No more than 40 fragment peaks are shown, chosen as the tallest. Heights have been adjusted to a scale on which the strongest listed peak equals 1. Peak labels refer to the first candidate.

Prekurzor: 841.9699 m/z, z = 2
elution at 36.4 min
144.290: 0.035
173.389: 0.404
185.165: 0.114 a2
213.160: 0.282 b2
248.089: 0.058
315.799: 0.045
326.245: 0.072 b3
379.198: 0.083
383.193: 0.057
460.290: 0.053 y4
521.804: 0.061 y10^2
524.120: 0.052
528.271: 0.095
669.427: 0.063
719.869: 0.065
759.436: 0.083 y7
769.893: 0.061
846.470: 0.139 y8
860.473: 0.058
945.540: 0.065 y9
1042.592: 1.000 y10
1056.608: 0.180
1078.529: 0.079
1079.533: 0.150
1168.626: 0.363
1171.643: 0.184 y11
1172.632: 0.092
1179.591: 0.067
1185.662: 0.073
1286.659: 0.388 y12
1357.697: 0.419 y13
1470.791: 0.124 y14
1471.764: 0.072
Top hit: VLIADEPVSALDVSVR
Confidence in the match: very high, 99%
Elemental formula: C74H127N19O25
Monoisotopic mass: 1681.9251 Da
Precursor error: +0.1 ppm
Explained intensity: 58%
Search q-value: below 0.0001
Protein match: Oligopeptide transport ATP-binding protein OppF (oppF1, A0A0D8FR66)
Residues: 171-186
Protein's organism: Ferrimicrobium acidiphilum
Measured neutral mass: 1681.925 Da

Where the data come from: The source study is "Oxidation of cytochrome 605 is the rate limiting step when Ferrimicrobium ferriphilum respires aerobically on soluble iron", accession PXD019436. Material from Ferrimicrobium acidiphilum DSM 19497 was analysed. Recorded for this sample: run type: fraction series; strain: DSM 19497; material: cells; fraction: basic reverse phase fraction 09. The digesting enzyme was trypsin. MS/MS on Orbitrap Fusion, fragmentation by HCD.